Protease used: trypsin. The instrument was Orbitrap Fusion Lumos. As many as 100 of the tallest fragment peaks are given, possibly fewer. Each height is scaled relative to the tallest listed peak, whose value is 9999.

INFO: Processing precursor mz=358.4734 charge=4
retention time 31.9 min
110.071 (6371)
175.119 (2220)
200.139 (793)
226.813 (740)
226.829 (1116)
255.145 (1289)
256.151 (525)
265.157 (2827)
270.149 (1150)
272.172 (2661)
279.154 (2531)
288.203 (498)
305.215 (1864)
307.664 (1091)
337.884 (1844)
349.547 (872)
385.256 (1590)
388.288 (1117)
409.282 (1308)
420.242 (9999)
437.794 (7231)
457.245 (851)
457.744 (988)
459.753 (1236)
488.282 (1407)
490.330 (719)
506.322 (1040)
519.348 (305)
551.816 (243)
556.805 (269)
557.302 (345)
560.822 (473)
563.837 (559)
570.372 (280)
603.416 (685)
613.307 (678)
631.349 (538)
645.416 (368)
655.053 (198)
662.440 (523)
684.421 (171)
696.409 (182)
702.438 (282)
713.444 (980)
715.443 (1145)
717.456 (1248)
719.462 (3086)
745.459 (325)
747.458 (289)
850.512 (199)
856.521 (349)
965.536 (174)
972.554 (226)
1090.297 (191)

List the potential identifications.
1. [TMTpro]-DHGK[TMTpro]LPR (very strong, 99%)

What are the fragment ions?
175.119 (y1), 272.172 (y2), 385.256 (y3), 409.282 (y4^2+), 437.794 (y5^2+), 506.322 (y6^2+), 337.884 (y6^3+), 420.242 (b1), 557.302 (b2), 279.154 (b2^2+), 307.664 (b3^2+), 349.547 (b4^3+), 255.145 (y2-NH3), 270.149 (b2-H2O^2+), 490.330 (internal-GK[TMTpro]), 603.416 (internal-GK[TMTpro]L), 110.071 (immonium H), 305.215 (tag ion)

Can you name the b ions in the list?
b1, b2, b3 and b4.

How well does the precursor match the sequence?
Compared with the calculated m/z (358.4735), the error amounts to -0.4 ppm.

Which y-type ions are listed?
y1, y2, y3, y4, y5 and y6.